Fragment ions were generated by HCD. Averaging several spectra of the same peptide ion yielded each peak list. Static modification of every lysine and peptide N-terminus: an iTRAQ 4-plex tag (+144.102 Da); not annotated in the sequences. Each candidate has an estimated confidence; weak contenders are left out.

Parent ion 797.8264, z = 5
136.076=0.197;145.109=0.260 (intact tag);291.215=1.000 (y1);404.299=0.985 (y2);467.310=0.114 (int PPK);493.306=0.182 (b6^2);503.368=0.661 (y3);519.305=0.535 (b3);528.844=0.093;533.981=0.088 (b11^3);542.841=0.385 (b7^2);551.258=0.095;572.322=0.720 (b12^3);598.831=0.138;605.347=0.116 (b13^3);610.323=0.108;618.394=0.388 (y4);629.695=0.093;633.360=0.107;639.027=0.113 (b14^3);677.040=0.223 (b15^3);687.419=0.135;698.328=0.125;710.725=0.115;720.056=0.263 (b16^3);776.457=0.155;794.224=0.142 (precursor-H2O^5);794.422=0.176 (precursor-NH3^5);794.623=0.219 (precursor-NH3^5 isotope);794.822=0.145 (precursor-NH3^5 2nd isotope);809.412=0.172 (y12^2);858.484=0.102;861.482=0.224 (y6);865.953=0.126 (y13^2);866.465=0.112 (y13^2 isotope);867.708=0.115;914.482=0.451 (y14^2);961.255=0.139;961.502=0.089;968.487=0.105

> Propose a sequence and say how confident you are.
IFNPPKVPFRDDVTNEPLIQREDDNEDVLK
Confidence in the match: almost certain

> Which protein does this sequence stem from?
Adenylate kinase 1 (AK1, Q8IJV6), residues 168 to 197.

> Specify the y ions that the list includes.
y1, y2, y3, y4, y6, y12, y13 and y14.

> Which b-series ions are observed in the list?
b3, b6, b7, b11, b12, b13, b14, b15 and b16.

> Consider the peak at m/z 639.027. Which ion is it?
The peak at m/z 639.027 is assigned to b14^3, which represents the first 14 residues (IFNPPKVPFRDDVT), charge 3+.